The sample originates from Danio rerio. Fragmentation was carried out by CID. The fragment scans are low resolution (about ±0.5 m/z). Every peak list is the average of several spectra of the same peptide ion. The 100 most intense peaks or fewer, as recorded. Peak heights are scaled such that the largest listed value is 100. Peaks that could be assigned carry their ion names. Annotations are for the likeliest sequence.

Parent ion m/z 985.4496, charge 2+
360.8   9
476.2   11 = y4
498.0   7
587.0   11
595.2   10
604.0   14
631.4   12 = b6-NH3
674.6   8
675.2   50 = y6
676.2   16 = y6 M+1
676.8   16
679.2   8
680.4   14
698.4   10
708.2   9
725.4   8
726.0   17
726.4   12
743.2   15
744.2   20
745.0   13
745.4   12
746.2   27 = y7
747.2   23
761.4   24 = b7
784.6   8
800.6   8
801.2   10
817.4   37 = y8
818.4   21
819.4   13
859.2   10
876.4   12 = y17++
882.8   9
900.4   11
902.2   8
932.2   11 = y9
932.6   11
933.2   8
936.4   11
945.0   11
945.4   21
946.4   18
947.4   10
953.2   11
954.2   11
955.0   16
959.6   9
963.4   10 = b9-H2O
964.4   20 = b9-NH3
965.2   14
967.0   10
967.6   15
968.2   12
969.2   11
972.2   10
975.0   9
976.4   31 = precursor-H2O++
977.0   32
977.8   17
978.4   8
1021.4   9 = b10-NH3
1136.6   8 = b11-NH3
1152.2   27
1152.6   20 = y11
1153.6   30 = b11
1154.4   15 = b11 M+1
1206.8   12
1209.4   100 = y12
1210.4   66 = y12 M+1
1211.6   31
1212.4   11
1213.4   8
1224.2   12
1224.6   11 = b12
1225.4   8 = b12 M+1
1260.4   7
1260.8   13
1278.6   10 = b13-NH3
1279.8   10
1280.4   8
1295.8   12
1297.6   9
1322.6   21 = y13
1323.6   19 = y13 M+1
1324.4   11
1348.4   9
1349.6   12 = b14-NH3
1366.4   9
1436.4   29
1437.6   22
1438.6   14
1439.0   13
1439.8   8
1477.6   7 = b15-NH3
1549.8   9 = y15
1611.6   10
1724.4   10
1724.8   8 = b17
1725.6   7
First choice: AM(+15.99)TTLNIGYGDAAAQDDAR
Chance of being right: 99%
PTMs: oxidation on M2
Formula: C80H128N24O32S
Monoisotopic mass: 1968.8847 Da
Intensity explained: 40%
Cleavages seen: 11 of 18
Stretches of unproven order: A1-M2, L5-N6, Y9-G10, A14-Q15, A18-R19